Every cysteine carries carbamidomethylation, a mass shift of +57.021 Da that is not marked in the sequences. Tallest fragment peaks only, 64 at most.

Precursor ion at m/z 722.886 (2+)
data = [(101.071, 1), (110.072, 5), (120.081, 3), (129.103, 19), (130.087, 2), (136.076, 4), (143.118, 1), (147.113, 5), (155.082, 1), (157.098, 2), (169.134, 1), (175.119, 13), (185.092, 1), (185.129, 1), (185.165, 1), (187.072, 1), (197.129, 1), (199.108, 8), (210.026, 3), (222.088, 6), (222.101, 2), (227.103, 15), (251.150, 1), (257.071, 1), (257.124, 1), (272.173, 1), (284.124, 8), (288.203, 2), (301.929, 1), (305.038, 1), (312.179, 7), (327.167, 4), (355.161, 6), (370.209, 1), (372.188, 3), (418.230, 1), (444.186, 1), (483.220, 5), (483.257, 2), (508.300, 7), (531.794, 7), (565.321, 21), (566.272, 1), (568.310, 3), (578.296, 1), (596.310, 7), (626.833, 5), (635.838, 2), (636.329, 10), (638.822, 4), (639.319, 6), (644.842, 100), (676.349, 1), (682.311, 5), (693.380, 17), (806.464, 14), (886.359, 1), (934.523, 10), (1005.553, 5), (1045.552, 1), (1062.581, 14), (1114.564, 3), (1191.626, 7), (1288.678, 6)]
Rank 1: GVPEGAQLQGPVHR [99%]
Modifications: none; Formula: C62H101N21O19; Bonds covered: 11 of 13; Source protein: Y-box-binding protein 3 (YBX3, P16989); Residues: 270-283; Order not fixed by the main ion series: G1-V2, P11-V12
Assigned peaks:
- y12++, 644.842
- y5+, 565.321
- a2+, 129.103
- y6+, 693.380
- int(PE), 227.103
- y7+, 806.464
- y10+, 1062.581
- y1+, 175.119
- y8+, 934.523
- y12-NH3++, 636.329
- int(PEG), 284.124
- int(PE-CO), 199.108
- y10++, 531.794
- y11++, 596.310
- y4+, 508.300
- y11+, 1191.626
- y2+, 312.179
- y12+, 1288.678
- int(PEGA), 355.161
- y9+, 1005.553
- imm(H), 110.072
- int(PEGAQ), 483.220
- b13-H2O++, 626.833
- b2+, 157.098
- b13++, 635.838
- y10-NH3+, 1045.552
- int(VP-CO), 169.134
- imm(Q), 101.071
- int(GP), 155.082
- int(VP), 197.129
- y6-NH3+, 676.349
- int(GAQ), 257.124
- int(QLQ), 370.209
- int(EG), 187.072

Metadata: The sample comes from Homo sapiens. Conditions of this sample: material: bladder tissue; method: LC-MS/MS, Q Exactive HF. The experiment used HCD for fragmentation.